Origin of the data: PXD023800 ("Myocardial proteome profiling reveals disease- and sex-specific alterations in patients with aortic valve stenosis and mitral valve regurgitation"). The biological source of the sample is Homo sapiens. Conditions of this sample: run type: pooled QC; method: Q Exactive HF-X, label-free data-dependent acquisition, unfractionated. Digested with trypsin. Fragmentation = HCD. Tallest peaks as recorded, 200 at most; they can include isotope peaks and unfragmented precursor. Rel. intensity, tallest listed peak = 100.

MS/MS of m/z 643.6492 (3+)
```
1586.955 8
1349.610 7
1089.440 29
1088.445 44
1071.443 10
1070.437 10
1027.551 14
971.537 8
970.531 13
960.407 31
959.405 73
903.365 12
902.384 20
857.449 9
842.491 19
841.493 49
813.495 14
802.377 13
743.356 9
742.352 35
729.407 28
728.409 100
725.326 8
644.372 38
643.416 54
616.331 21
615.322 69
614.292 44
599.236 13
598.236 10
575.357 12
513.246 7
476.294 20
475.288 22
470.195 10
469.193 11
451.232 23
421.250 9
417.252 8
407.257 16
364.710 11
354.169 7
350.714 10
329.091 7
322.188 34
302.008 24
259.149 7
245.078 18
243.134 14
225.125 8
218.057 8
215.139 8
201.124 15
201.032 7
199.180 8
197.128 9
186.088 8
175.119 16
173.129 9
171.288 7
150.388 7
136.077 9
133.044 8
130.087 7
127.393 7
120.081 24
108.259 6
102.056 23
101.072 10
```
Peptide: FRVPDLLEGC(+57.02)QYEFR
ID confidence: 99%
Could also be: nothing close
Error: +0.4 ppm
Backbone bonds with an ion: 10 of 14
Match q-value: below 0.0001
From protein: Titin (TTN, Q8WZ42)
Species: Homo sapiens
Measured neutral mass: 1927.926 Da
Order taken from the database: F1-D5
Ions assigned: 101.072 -> immonium Q, 102.056 -> immonium E, 120.081 -> immonium F, 133.044 -> immonium C(cam), 136.077 -> immonium Y, 175.119 -> y1, 197.128 -> int VP, 215.139 -> int LE-CO, 225.125 -> int LE-H2O, 243.134 -> int LE, 322.188 -> y2, 364.710 -> b6++, 421.250 -> b7++, 451.232 -> y3, 614.292 -> y4, 615.322 -> b5, 616.331 -> b5 M+1, 725.326 -> y5-NH3, 728.409 -> b6, 729.407 -> b6 M+1, 742.352 -> y5, 743.356 -> y5 M+1, 813.495 -> a7, 841.493 -> b7, 842.491 -> b7 M+1, 902.384 -> y6, 959.405 -> y7, 960.407 -> y7 M+1, 970.531 -> b8, 971.537 -> b8 M+1, 1027.551 -> b9, 1070.437 -> y8-H2O, 1071.443 -> y8-H2O M+1, 1088.445 -> y8, 1089.440 -> y8 M+1